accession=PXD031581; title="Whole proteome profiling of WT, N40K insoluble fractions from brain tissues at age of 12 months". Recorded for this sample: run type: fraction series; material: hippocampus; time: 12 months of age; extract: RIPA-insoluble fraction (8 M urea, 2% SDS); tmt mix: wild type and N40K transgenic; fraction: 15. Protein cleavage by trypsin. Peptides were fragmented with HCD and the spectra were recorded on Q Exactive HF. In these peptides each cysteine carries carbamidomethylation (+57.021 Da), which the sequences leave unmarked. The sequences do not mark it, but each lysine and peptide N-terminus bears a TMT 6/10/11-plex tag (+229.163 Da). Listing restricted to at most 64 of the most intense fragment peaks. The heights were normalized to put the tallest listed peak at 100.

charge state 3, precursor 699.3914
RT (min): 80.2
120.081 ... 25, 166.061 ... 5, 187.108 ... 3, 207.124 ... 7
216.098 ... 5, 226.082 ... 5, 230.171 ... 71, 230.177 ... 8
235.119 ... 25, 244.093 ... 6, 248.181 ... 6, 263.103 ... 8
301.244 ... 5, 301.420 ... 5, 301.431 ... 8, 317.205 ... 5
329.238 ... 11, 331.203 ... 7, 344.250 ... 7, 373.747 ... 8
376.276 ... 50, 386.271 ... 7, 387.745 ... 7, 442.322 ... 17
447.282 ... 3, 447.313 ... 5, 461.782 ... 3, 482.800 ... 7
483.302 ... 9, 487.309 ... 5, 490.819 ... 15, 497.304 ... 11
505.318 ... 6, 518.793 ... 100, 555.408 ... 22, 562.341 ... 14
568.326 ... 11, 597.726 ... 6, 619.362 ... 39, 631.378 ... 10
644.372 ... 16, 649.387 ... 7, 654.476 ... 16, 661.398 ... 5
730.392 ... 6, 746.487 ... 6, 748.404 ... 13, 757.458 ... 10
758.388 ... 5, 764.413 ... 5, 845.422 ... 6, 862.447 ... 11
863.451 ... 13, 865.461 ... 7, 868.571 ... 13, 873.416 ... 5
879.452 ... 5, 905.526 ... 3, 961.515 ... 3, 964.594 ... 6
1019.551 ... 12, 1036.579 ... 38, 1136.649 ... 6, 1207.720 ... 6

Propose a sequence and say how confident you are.
RQFIFDVVNEGGEK - 0.99

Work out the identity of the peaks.
b6(2+): 518.793
whole tag: 230.171
y1: 376.276
y4: 619.362
b6: 1036.579
imm. F: 120.081
b3-NH3: 644.372
y3: 562.341
y5: 748.404
b6-NH3: 1019.551
b7(2+): 568.326
y6: 862.447
b2-NH3: 497.304
b4-NH3: 757.458
internal FD: 263.103
b1: 386.271
b4(2+): 387.745
b3(2+): 331.203
internal NE: 244.093
y5-H2O: 730.392
y6-NH3: 845.422
y2: 505.318
internal NE-CO: 216.098
b3: 661.398
internal NE-H2O: 226.082
y2-H2O: 487.309
y7: 961.515

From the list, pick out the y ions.
y1, y2, y3, y4, y5, y6 and y7.

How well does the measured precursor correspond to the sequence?
By calculation the m/z is 699.3895, which means an error of +2.7 ppm.

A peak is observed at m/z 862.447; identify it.
You are looking at y6 at m/z 862.447, which corresponds to the last 6 residues (NEGGEK), charge 1+.